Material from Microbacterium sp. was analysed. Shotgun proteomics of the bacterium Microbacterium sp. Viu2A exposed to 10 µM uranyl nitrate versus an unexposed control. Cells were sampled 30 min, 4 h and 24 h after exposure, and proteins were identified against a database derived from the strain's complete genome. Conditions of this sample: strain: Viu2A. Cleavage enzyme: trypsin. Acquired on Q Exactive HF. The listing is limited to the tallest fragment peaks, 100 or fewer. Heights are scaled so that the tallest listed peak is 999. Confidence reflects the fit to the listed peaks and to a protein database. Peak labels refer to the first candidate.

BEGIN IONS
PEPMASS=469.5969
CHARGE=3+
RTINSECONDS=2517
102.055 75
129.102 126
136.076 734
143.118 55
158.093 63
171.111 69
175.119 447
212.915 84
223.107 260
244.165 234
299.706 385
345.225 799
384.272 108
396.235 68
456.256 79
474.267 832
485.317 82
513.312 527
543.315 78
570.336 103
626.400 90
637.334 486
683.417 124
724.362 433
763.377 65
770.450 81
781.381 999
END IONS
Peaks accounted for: imm E = 102.055; imm Y = 136.076; int IG-CO = 143.118; y1-NH3 = 158.093; int IG = 171.111; y1 = 175.119; y3 = 345.225; b3 = 384.272; y4-H2O = 456.256; y4 = 474.267; a4 = 485.317; b4 = 513.312; b5 = 626.400; y5 = 637.334; b6 = 683.417; y6 = 724.362; y7-H2O = 763.377; b7 = 770.450; y7 = 781.381
Best candidate: RKVEIGSYEGIR
Reliability: favoured, 75%
Other possibilities: RKVEIGSYEGLR - outside chance, 25%
Mass alone cannot separate the I and L versions.
Observed mass: 1405.769 Da